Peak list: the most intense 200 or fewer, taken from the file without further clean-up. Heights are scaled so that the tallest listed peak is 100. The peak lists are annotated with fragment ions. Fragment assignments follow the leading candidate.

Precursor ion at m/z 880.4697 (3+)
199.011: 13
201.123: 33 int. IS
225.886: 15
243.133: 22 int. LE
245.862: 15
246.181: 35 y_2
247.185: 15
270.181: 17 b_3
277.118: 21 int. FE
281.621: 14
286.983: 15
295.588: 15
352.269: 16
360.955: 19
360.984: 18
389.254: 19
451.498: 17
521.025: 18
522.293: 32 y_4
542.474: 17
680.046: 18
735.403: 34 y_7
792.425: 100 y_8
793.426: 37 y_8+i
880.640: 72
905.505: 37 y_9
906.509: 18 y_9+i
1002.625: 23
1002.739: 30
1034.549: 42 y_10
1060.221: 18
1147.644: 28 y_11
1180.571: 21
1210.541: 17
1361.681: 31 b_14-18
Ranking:
- VAVFDLGGGTFDISILELGGGVFEVK	90%
Precursor mass error: -0.8 ppm; Explained intensity: 53%; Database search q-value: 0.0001; From protein: Chaperone protein DnaK (dnaK, Q8KEP3); Residues: 187-212; Precursor neutral mass: 2638.387 Da

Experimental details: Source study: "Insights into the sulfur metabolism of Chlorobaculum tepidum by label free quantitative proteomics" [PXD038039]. Sample origin: Chlorobaculum tepidum TLS. Label-free proteomics of the green sulfur bacterium Chlorobaculum tepidum at different metabolic states: sulfur production (10 h), start (20 h) and end (40 h) of sulfur consumption after incubation. Whole cell lysates and purified extracellular sulfur globules were analysed. Conditions of this sample: material: whole cell lysate; time: 40 hours post incubation. Digestion was done with trypsin. The peptide ions were fragmented by HCD.